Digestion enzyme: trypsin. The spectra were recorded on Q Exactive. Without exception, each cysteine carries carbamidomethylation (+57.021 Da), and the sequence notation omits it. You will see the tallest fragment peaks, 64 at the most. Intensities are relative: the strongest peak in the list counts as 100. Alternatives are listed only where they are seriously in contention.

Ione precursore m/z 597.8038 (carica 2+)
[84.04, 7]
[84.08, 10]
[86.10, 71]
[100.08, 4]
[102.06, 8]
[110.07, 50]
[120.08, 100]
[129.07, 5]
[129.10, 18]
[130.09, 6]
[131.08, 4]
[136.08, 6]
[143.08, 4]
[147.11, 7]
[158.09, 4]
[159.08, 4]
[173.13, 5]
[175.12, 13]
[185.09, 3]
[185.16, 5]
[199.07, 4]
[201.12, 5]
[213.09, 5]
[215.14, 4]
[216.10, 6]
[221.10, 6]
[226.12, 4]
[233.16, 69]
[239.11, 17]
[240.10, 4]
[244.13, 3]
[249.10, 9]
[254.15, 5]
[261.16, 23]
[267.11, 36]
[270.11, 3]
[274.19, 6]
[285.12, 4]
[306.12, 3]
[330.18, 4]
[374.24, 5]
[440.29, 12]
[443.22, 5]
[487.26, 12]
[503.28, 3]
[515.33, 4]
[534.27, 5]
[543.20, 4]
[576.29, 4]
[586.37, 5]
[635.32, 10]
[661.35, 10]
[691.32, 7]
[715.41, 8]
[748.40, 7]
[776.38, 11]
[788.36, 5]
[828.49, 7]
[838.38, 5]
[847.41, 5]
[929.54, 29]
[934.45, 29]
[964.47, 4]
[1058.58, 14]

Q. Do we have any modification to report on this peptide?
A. None to report.

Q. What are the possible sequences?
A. FLSADGTELNK (0.99)

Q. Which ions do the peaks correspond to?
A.
84.04	imm. E-H2O
84.08	imm. K-NH3
86.10	imm. L/I
102.06	imm. E
120.08	imm. F
129.10	y_1-H2O
130.09	y_1-NH3
131.08	internal-SA-CO
147.11	y_1
159.08	internal-SA
173.13	internal-LS-CO
201.12	internal-LS
233.16	a_2
244.13	y_2-NH3
261.16	b_2
330.18	b_3-H2O
374.24	y_3
503.28	y_4
661.35	y_6
776.38	y_7
847.41	y_8
934.45	b_9
Looks chimeric with: ETSELTMEVR (2+), giving y_1 175.12, y_2 274.19, y_4 534.27, y_5 635.32, y_6 748.40, y_8 964.47